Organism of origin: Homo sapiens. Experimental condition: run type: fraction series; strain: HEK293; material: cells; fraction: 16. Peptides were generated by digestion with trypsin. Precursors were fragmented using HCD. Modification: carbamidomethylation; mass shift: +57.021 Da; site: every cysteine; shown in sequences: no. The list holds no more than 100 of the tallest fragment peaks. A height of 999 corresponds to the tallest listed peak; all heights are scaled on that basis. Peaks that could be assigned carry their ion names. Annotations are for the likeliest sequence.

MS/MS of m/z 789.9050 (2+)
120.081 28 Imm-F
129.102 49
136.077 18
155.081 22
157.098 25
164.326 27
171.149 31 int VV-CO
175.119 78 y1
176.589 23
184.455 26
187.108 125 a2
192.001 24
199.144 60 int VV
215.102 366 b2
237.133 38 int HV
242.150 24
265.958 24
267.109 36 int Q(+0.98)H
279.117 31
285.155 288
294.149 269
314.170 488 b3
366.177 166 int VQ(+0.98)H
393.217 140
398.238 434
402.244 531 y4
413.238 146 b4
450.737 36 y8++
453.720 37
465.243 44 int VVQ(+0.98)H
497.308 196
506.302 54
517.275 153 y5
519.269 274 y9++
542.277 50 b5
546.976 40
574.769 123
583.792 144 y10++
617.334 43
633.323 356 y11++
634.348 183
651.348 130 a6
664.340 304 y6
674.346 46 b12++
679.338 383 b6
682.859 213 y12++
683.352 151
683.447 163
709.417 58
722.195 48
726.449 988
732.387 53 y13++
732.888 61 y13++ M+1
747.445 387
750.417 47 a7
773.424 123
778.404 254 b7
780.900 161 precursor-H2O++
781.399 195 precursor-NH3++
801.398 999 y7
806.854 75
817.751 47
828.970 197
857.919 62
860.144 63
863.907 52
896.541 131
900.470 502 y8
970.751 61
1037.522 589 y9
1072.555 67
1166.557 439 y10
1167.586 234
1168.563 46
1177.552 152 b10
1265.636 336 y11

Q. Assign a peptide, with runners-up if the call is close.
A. DVVVQ(+0.98)HVHFDGLGR [0.99]

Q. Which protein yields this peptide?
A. Sorting and assembly machinery component 50 homolog (SAMM50, Q9Y512), residues 44 to 57.

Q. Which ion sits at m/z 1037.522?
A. For m/z 1037.522, the assignment is y9: the last 9 residues (HVHFDGLGR), charge 1+.

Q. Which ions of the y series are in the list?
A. y1, y4, y5, y6, y7, y8, y9, y10, y11, y12 and y13.

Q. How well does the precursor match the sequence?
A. Using the theoretical m/z of 789.9048, one obtains an error of +0.3 ppm.